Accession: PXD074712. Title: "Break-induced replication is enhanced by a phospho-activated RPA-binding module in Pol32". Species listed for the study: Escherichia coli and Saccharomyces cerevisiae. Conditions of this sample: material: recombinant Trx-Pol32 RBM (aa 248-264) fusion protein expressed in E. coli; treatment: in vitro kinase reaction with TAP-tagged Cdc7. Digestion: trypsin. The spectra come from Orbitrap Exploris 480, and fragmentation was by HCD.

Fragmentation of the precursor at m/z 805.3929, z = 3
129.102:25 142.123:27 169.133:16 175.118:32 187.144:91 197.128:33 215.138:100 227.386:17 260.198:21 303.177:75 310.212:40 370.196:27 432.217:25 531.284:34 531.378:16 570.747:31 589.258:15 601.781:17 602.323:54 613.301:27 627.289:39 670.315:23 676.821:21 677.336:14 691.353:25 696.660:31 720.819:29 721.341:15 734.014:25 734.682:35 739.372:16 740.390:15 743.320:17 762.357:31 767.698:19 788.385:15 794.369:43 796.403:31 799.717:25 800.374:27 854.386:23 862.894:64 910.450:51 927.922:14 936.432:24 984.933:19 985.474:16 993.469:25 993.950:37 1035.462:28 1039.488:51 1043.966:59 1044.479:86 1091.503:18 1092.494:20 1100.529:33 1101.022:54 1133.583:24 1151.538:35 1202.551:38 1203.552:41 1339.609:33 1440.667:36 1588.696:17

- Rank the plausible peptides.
  LTLTNFHFTHYENGHAVEQR
Probability correct: 0.99

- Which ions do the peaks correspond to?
  y1	175.12
a2	187.14
b2-H2O	197.13
b2	215.14
y2	303.18
b3-H2O	310.21
y6^2+	370.20
y3	432.22
y4	531.28
y10^2+	601.78
y5	602.32
y11^2+	670.32
y18^3+	734.01
y6	739.37
y19^3+	767.70
y13^2+	794.37
y7	796.40
p-NH3^3+	799.72
y14-NH3^2+	854.39
y14^2+	862.89
y8	910.45
y15-NH3^2+	927.92
y15^2+	936.43
y16-NH3^2+	984.93
y16^2+	993.47
y17-NH3^2+	1035.46
y9	1039.49
y17^2+	1043.97
y18-H2O^2+	1091.50
y18^2+	1100.53
y18^2+ iso1	1101.02
y10	1202.55
y10 iso1	1203.55
y11	1339.61
y12	1440.67